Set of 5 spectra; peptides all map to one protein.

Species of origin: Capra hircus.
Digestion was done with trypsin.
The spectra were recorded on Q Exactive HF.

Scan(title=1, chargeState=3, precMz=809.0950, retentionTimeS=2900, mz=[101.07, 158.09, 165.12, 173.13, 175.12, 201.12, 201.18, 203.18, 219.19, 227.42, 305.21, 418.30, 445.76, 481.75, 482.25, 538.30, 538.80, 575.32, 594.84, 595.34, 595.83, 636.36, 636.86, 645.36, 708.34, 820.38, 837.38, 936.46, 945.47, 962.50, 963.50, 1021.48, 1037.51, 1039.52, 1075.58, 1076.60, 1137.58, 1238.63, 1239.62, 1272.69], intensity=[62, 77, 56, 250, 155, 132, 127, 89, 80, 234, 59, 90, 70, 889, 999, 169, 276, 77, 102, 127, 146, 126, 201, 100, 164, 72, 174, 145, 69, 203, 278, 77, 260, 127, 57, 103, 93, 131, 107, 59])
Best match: [+304.2054]-MRPASDILTVTVENSQGFR
Match confidence: 99%
Peak identities: b6²⁺ iso1 (482.25); b6²⁺ (481.75); y9 (1037.51); internal TV-CO (173.13); b6 (962.50); b9-NH3²⁺ (636.86); y7 (837.38); b7²⁺ (538.30); y6 (708.34); y1 (175.12); y8 (936.46); internal TV (201.12); b8²⁺ iso1 (595.34); b9-H2O²⁺ (636.36); b8²⁺ (594.84); b9²⁺ (645.36); y1-NH3 (158.09); b2-NH3 (575.32); b6-NH3 (945.47); Q immonium (101.07); b9-NH3 (1272.69); tag ion (305.21); b7 (1075.58)

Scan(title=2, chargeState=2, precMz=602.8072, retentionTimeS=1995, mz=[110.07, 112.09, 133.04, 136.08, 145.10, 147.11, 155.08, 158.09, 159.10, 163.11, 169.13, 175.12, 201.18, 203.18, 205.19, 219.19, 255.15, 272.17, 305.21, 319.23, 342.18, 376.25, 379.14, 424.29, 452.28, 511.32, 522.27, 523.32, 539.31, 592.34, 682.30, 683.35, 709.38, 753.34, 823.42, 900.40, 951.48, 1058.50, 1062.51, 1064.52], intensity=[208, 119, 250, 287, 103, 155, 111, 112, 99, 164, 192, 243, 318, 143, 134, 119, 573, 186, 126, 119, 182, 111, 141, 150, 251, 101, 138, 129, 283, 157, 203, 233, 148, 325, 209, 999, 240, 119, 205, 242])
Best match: [+304.2054]-FAC[+57.0215]YSPR
Match confidence: 98%
Peak identities: y2-NH3 (255.15); y6 (753.34); Y immonium (136.08); b1 (452.28); C(cam) immonium (133.04); y1 (175.12); b3 (683.35); y5 (682.30); y2 (272.17); y3-NH3 (342.18); a1 (424.29); y4 (522.27); b2 (523.32); R-NH3 immonium (112.09); y1-NH3 (158.09)

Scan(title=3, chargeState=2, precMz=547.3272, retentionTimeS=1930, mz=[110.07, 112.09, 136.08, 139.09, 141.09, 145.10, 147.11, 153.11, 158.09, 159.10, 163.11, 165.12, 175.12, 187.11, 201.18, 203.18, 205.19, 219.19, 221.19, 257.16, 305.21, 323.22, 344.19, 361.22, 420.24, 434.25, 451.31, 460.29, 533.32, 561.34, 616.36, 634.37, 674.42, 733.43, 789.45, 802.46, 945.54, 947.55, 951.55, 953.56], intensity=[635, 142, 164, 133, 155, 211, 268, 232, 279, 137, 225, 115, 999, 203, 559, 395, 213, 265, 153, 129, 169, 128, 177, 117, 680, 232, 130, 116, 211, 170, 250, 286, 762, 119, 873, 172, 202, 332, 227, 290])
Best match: [+304.2054]-DLTVSVR
Match confidence: 98%
Peak identities: y1 (175.12); y6 (674.42); b1 (420.24); b3 (634.37); y1-NH3 (158.09); b3-H2O (616.36); b2 (533.32); y3-NH3 (344.19); b5-H2O (802.46); y5 (561.34); tag ion (305.21); R-NH3 immonium (112.09); y2-NH3 (257.16); b4 (733.43); y3 (361.22); y4 (460.29)

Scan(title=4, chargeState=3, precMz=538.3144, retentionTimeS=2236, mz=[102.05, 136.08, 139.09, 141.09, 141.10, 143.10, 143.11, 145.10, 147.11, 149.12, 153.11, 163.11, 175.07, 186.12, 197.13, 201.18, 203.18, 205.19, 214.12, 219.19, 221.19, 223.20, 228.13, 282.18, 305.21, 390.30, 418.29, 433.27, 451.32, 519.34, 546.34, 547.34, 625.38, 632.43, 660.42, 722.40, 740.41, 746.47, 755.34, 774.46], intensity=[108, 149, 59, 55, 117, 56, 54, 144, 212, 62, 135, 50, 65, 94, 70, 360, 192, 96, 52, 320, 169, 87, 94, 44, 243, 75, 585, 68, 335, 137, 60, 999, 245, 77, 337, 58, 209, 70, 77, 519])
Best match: [+304.2054]-LELNVDSSK[+304.2054]
Match confidence: 99%
Peak identities: b2 (547.34); b1 (418.29); b4 (774.46); b3 (660.42); y1 (451.32); y3 (625.38); tag ion (305.21); y4 (740.41); a2 (519.34); E immonium (102.05); internal LN (228.13); internal NV-CO (186.12); a3 (632.43); a1 (390.30); a4 (746.47); internal SS (175.07); y4-H2O (722.40); internal NV (214.12)

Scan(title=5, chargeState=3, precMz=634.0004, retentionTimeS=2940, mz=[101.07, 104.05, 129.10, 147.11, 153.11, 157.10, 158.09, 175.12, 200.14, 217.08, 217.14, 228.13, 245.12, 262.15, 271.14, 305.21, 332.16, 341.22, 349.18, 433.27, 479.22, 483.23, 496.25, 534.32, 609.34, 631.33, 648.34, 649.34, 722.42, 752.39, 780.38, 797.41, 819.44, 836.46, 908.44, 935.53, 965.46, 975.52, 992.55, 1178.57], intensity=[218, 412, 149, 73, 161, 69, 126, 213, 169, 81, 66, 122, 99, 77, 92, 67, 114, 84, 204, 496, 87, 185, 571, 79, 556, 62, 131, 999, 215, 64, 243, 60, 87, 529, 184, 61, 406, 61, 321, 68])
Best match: [+304.2054]-QTDMQGVNLLFSSR
Match confidence: 99%
Peak identities: b3 (649.34); y4 (496.25); y5 (609.34); y7 (836.46); b1 (433.27); M immonium (104.05); b6 (965.46); y9 (992.55); b4 (780.38); Q immonium (101.07); y6 (722.42); y1 (175.12); y3 (349.18); b5 (908.44); internal NL-CO (200.14); internal GV-CO (129.10); y1-NH3 (158.09); internal NL (228.13); y3-NH3 (332.16); y2-NH3 (245.12); internal GVN (271.14); y4-NH3 (479.22); y7-NH3 (819.44); internal NLL (341.22); internal TD (217.08); b2 (534.32); y2 (262.15); internal GV (157.10); b8 (1178.57); a4 (752.39); b3-H2O (631.33); y9-NH3 (975.52); y8 (935.53)

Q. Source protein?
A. Uncharacterized protein (LOC102189753, A0A452FKE5).